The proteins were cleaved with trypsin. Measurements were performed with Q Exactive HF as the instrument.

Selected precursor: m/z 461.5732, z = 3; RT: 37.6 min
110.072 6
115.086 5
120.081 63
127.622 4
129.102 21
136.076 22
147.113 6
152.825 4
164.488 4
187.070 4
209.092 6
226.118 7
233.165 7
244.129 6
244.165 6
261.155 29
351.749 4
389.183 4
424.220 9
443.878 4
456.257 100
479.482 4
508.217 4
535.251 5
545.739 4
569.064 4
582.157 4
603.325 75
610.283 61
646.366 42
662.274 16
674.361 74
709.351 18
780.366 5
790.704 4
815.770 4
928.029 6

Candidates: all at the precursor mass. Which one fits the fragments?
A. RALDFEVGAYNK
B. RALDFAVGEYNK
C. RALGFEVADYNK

Pick B, RALDFAVGEYNK. Matched ions (b and y): 5 for A, 8 for B and 6 for C.

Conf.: confident
Fragment annotation: {"y1": 147.113, "y2": 261.155, "y3": 424.220, "y5": 610.283, "y6": 709.351, "b4": 456.257, "b5": 603.325, "b6": 674.361, "y1-H2O": 129.102, "y2-NH3": 244.129, "y4-H2O": 535.251, "a6": 646.366, "int GE": 187.070, "Imm-F": 120.081, "Imm-Y": 136.076}